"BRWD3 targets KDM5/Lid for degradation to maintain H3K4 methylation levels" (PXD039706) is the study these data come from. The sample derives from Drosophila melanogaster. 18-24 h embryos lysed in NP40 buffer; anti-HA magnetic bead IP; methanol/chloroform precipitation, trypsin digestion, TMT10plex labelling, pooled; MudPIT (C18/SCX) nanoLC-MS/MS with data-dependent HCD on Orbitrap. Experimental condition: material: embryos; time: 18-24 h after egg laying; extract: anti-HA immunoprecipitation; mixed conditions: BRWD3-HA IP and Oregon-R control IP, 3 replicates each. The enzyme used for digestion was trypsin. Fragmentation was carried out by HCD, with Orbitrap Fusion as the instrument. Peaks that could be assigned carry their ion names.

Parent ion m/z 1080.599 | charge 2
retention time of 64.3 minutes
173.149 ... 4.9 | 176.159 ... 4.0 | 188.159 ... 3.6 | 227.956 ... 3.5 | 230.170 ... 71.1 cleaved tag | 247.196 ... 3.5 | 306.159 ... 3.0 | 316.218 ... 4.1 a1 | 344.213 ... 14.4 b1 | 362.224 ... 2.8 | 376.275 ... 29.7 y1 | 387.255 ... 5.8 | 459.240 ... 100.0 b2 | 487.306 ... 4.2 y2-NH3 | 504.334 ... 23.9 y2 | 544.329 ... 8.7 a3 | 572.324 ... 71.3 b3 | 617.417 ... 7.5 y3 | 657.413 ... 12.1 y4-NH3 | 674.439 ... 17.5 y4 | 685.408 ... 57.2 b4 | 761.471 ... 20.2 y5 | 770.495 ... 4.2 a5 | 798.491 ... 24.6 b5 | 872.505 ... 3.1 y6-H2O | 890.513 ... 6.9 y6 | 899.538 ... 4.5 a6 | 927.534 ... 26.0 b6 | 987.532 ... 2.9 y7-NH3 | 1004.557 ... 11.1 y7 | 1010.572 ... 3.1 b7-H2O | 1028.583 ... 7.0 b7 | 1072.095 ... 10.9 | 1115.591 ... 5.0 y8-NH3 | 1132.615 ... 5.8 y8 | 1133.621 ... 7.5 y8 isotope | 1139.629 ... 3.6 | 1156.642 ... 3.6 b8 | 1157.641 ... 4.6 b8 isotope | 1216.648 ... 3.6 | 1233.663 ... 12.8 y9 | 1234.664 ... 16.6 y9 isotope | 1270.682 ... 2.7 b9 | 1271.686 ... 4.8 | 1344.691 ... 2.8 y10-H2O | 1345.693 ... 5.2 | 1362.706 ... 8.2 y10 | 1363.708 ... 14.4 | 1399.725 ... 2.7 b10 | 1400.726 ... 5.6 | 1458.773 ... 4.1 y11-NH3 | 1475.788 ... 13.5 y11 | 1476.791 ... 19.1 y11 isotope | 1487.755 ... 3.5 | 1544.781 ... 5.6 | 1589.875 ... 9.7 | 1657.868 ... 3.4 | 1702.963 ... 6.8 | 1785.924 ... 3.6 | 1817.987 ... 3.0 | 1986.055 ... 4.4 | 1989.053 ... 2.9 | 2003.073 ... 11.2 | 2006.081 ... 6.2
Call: (+229.16)-NDLILETQNESGLQK(+229.16)
P(correct): 0.99
Calculated mass: 2159.1840 Da
Intensity explained: 82%
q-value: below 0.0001
From protein: Titin (sls, Q9I7U4)
Protein's organism: Drosophila melanogaster